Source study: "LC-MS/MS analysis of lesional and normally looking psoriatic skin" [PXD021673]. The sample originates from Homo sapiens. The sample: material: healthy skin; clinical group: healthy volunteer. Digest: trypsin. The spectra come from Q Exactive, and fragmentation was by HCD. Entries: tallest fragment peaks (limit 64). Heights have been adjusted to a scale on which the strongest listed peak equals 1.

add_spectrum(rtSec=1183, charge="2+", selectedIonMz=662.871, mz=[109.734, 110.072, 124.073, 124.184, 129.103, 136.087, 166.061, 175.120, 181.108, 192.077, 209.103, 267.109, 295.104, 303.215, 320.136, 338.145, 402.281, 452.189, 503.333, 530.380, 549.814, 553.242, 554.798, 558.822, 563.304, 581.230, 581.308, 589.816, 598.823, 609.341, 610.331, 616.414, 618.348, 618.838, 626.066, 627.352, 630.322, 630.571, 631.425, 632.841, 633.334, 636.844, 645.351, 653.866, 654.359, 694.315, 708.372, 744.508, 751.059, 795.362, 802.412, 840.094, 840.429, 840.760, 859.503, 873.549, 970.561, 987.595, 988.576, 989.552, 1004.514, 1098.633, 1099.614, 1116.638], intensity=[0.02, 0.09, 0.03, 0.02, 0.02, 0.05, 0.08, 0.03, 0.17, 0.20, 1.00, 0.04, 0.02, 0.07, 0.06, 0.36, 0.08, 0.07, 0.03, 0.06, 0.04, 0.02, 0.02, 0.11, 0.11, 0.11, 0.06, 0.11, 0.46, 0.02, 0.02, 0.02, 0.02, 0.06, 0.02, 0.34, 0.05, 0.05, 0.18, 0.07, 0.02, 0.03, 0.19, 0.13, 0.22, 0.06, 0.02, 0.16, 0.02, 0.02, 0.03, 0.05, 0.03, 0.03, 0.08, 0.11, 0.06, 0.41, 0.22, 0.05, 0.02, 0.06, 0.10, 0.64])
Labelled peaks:
- b2, 209.103
- y9, 1116.638
- y8, 987.595
- b3, 338.145
- y10++, 627.352
- precursor-NH3++, 654.359
- y5, 631.425
- a2, 181.108
- y6, 744.508
- precursor-H2O++, 653.866
- y9++, 558.822
- b5, 581.230
- y7, 873.549
- b10++, 589.816
- y9-NH3, 1099.614
- Imm-H, 110.072
- y3, 402.281
- y2, 303.215
- b4, 452.189
- b6, 694.315
- y8-NH3, 970.561
- y9-H2O, 1098.633
- y10-NH3++, 618.838
- y4, 530.380
- b3-H2O, 320.136
- b10-NH3++, 581.308
- internal HE, 267.109
- y9-H2O++, 549.814
- y10-H2O++, 618.348
- b9-H2O, 1004.514
- y1-H2O, 129.103
- b7, 795.362
Ranked matches:
- AHENEITKVRK (0.99)
Modified residues: none | Formula: C56H97N19O18 | Precursor neutral mass: 1323.727 Da | Order not fixed by the main ion series: none